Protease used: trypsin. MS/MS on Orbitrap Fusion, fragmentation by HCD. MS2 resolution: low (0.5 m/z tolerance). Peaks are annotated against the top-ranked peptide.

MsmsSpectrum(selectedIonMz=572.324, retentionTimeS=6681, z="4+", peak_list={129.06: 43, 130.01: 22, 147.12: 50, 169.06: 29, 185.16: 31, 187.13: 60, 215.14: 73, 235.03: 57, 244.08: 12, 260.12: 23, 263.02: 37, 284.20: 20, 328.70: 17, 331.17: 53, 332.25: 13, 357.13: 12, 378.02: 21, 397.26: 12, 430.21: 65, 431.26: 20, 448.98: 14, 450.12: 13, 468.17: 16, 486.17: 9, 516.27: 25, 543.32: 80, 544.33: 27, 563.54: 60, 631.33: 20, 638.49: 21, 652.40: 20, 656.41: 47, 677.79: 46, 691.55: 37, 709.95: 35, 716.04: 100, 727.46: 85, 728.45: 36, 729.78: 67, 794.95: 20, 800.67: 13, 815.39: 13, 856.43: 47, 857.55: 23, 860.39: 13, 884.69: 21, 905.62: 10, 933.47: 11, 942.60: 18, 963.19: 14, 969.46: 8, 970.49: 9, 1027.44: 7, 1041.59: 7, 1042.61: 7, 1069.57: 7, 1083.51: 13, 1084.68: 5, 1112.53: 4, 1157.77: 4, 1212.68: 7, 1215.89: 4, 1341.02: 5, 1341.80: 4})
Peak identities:
716.04,b12++
727.46,y7
543.32,y5
215.14,b2
729.78,y19+++
430.21,y4
187.13,a2
331.17,y3
147.12,y1
656.41,y6
856.43,y8
129.06,y1-H2O
691.55,y18+++
728.45,y7 iso1
544.33,y5 iso1
260.12,y2
857.55,y8 iso1
638.49,y6-H2O
431.26,y4 iso1
328.70,y6++
963.19,y17++
1083.51,y10
815.39,b7-H2O
905.62,y16++
969.46,y9 or b17-H2O++
1027.44,y18-H2O++
1212.68,y11
1084.68,y10 iso1
Putative peptide: VDFDADK[+42.0106]LKENLEALLVALK 0.50 / VDFDADKLK[+42.0106]ENLEALLVALK 0.35 / none of these 0.15
Too few site-determining ions to place the modification firmly.
Measured neutral mass: 2285.267 Da